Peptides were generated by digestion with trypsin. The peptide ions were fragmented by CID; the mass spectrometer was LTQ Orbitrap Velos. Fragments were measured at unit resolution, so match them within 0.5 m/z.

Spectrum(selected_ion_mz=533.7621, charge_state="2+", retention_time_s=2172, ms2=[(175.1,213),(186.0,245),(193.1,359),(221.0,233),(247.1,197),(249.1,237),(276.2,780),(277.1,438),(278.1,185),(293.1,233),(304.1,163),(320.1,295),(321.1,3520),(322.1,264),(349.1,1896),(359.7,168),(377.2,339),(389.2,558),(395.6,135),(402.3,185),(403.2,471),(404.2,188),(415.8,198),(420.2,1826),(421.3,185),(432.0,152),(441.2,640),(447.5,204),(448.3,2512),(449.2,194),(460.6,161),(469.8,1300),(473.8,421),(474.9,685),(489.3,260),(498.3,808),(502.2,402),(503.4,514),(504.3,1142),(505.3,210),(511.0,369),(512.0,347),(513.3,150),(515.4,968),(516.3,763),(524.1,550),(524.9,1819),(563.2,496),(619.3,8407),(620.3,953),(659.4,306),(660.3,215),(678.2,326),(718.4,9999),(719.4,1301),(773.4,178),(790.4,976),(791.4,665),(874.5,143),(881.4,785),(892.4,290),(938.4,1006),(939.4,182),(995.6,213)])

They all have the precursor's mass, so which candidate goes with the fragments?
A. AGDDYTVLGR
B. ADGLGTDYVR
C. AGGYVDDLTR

Best fit: C
Matches among the b and y ions: 6 for A, 5 for B and 20 for C.

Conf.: 99%
Fragment ions: 175.1: y1 | 186.0: b3 | 276.2: y2 | 321.1: a4 | 349.1: b4 | 389.2: y3 | 420.2: a5 | 441.2: y7^2+ | 448.3: b5 | 449.2: b5 isotope | 469.8: y8^2+ | 498.3: y9^2+ | 504.3: y4 | 505.3: y4 isotope | 524.9: parent-18^2+ | 563.2: b6 | 619.3: y5 | 620.3: y5 isotope | 678.2: b7 | 718.4: y6 | 719.4: y6 isotope | 791.4: b8 | 881.4: y7 | 892.4: b9 | 938.4: y8 | 939.4: y8 isotope | 995.6: y9